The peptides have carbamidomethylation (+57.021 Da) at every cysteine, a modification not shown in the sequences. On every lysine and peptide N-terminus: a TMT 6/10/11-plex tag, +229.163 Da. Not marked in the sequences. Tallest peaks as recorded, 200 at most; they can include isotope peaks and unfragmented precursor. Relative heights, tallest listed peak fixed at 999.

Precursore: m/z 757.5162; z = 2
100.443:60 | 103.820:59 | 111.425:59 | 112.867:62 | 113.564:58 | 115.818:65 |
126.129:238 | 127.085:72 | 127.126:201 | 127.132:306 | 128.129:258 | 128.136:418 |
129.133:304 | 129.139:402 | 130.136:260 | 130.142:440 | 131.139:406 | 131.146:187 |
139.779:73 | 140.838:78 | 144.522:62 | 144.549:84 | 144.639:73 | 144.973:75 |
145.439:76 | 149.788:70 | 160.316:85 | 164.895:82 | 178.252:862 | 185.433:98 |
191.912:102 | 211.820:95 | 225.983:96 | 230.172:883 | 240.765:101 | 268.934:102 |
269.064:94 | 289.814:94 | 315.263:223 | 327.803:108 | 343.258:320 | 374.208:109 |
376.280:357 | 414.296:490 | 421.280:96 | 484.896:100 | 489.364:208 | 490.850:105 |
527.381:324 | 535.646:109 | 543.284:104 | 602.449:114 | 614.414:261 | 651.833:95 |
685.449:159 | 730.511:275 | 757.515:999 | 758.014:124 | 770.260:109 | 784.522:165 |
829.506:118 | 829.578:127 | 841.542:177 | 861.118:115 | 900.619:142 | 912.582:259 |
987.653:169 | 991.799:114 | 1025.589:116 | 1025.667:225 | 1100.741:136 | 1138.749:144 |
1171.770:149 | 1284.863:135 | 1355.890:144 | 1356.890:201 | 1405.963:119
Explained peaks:
126.129: reporter ion
127.126: reporter ion
127.132: reporter ion
128.129: reporter ion
128.136: reporter ion
129.133: reporter ion
129.139: reporter ion
130.136: reporter ion
130.142: reporter ion
131.139: reporter ion
131.146: reporter ion
230.172: cleaved tag
315.263: a1
343.258: b1
376.280: y1
414.296: b2
489.364: y2
527.381: b3
602.449: y3
614.414: b4
685.449: b5
730.511: y5
757.515: prec(2+)
758.014: prec(2+) isotope
784.522: b6
829.578: y6
841.542: b7
900.619: y7
912.582: b8
987.653: y8
1025.667: b9
1100.741: y9
1138.749: b10
1171.770: y10
Best candidate: LALSAVGALIK
Probability correct: 0.99
Modifications: only the fixed ones
Precursor error: +11.2 ppm
Neutral mass: 1513.018 Da
Cleavage: one end was not made by the enzyme

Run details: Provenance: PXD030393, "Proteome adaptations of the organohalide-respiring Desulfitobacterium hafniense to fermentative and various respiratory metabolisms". Species sampled: Desulfitobacterium hafniense DCB-2. Digestion was done with trypsin. Instrument and fragmentation method: Orbitrap Fusion Lumos, HCD.